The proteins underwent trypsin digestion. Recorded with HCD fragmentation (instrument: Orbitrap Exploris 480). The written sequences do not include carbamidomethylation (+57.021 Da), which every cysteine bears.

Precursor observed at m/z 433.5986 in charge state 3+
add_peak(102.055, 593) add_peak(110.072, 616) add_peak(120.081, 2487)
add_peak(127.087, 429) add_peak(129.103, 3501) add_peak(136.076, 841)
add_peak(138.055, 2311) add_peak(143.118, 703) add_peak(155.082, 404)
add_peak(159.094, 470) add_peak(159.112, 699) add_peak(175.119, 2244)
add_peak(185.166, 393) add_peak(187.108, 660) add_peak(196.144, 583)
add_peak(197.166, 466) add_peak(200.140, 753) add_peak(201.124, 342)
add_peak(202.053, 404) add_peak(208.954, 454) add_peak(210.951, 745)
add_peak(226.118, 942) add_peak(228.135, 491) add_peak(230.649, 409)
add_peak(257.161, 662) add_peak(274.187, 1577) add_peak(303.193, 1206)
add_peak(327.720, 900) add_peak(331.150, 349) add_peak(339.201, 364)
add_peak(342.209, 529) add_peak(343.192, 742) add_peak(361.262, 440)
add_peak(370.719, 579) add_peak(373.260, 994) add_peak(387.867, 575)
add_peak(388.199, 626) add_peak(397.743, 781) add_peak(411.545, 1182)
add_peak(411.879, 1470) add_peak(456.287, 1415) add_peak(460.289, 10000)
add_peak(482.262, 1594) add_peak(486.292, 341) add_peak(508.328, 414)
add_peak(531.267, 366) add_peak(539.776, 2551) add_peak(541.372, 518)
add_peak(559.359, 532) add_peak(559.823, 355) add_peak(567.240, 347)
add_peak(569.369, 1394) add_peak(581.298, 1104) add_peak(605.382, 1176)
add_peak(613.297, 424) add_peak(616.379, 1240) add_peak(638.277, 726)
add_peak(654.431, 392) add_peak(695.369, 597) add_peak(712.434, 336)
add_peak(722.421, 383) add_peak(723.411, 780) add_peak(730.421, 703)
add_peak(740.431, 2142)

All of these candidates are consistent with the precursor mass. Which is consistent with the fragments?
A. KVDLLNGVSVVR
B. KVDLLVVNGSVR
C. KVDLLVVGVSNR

Candidate A.

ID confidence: near certain, 99%
Ions assigned:
ion	m/z
y1	175.119
y2	274.187
y3	373.260
y4	460.289
y4++	230.649
y5	559.359
y6	616.379
y7	730.421
b4	456.287
b5	569.369
b6++	342.209
b7	740.431
b7++	370.719
y2-NH3	257.161
b7-H2O	722.421
b7-NH3	723.411
a5	541.372
a7	712.434
internal VS-CO	159.112
internal VS	187.108
internal LN-CO	200.140
internal LN	228.135